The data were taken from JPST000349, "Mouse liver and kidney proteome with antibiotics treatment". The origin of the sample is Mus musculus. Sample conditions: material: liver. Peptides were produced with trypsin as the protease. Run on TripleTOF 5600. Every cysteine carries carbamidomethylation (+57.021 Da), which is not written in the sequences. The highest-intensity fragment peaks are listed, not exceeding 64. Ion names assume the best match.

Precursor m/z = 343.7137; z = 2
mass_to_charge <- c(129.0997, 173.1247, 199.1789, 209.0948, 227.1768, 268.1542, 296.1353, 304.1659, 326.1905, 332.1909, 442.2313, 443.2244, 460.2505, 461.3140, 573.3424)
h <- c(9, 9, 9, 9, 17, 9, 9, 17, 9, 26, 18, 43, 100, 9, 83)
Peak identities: 199.1789 [a2]; 227.1768 [b2]; 332.1909 [y4]; 443.2244 [y5-NH3]; 460.2505 [y5]; 573.3424 [y6]
Putative peptide: ILQGGAK
Certainty: 0.98
Modified residues: none
Chemical formula: C30H55N9O9
Calculated mass: 685.4123 Da
Cleavages seen: 3 of 6
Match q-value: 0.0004
Species: Mus musculus